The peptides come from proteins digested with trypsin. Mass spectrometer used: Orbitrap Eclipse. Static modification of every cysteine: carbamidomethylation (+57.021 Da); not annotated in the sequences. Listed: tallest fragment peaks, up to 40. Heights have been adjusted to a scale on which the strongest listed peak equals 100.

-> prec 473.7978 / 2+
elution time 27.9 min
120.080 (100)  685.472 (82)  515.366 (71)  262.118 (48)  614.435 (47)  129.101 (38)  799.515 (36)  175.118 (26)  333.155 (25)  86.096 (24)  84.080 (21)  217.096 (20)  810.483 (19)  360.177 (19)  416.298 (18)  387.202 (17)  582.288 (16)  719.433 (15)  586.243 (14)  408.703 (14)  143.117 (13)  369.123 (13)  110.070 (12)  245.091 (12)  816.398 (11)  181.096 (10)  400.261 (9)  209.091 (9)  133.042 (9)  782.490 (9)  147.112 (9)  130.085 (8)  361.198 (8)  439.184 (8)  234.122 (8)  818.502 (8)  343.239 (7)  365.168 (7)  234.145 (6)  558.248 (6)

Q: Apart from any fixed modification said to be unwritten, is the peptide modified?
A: No, none.

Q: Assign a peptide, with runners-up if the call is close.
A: FNAVVLKR (confident, 99%)

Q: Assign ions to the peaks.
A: K-NH3 immonium at 84.080, L/I immonium at 86.096, F immonium at 120.080, y1+ at 175.118, a2+ at 234.122, b2-NH3+ at 245.091, b2+ at 262.118, b3+ at 333.155, y6++ at 343.239, y7++ at 400.261, y3+ at 416.298, y4+ at 515.366, y5+ at 614.435, y6+ at 685.472, y7-NH3+ at 782.490, y7+ at 799.515